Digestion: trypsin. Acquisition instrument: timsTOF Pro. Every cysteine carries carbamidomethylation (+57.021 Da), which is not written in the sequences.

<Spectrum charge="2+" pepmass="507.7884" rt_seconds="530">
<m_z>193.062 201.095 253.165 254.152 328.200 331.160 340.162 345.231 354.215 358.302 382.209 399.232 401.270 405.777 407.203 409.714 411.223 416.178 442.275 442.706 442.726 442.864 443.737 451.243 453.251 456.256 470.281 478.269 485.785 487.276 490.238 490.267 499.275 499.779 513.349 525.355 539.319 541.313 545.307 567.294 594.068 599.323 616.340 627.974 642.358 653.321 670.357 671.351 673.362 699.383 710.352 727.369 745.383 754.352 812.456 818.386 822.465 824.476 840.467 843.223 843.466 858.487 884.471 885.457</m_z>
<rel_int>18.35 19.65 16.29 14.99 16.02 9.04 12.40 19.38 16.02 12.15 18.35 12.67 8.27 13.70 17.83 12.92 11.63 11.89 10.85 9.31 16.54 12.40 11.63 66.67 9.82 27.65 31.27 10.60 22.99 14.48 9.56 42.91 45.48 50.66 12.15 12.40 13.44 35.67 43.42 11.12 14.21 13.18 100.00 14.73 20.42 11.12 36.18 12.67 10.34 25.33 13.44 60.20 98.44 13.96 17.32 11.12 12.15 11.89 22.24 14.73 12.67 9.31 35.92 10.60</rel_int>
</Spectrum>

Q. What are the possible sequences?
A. LREAAEGLR (firm, 99%)

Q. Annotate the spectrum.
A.
| m/z | ion |
|---|---|
| 253.165 | b2-NH3 |
| 328.200 | y3-NH3 |
| 345.231 | y3 |
| 382.209 | b3-NH3 |
| 399.232 | b3 |
| 442.726 | y8-NH3^2 |
| 451.243 | y8^2 |
| 453.251 | b4-NH3 |
| 456.256 | y4-H2O |
| 470.281 | b4 |
| 499.275 | parent-NH3^2 |
| 499.779 | parent-NH3^2 M+1 |
| 541.313 | b5 |
| 545.307 | y5 |
| 599.323 | y6-NH3 |
| 616.340 | y6 |
| 642.358 | a6 |
| 653.321 | b6-NH3 |
| 670.357 | b6 |
| 699.383 | a7 |
| 710.352 | b7-NH3 |
| 727.369 | b7 |
| 745.383 | y7 |
| 822.465 | b8-H2O |
| 840.467 | b8 |
| 884.471 | y8-NH3 |

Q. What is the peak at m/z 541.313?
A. m/z 541.313 is assigned as b5, that is, the first 5 residues (LREAA), charge 1+.

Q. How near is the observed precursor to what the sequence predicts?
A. The m/z calculates to 507.7882, so the error is +0.4 ppm.

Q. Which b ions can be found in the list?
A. b3, b4, b5, b6, b7 and b8.

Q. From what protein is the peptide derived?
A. Talin 1 (TLN1, A0AC11B6Y6), residues 907 to 915; the same sequence is also encoded elsewhere (other genes: 3).